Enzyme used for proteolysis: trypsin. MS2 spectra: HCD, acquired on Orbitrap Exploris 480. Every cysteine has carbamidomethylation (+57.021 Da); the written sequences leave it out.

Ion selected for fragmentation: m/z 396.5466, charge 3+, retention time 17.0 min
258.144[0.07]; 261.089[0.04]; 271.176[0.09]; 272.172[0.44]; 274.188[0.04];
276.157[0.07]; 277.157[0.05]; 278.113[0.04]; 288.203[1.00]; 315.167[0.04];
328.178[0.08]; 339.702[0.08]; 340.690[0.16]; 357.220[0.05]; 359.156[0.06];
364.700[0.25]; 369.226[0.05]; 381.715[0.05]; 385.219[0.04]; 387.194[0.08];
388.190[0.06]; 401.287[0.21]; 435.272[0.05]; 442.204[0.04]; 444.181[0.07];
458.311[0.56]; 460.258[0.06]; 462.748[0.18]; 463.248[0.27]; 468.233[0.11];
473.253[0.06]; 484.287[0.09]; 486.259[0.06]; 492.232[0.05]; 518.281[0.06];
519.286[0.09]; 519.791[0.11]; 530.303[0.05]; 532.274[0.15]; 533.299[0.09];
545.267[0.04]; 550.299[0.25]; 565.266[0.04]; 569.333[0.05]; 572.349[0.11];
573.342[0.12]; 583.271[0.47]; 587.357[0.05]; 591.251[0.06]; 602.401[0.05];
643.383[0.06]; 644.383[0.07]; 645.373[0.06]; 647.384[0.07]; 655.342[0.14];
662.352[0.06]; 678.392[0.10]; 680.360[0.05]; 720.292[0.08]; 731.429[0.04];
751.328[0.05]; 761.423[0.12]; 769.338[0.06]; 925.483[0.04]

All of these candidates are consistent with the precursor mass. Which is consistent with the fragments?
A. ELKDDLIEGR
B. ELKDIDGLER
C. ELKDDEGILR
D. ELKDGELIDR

ELKDDEGILR, choice C.

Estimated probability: 99%
What each peak is:
271.176: y2-NH3
288.203: y2
359.156: KDD internal
401.287: y3
442.204: b8-NH3++
458.311: y4
473.253: y8++
486.259: b4
569.333: y5-H2O
583.271: b5-H2O
587.357: y5
769.338: b7-H2O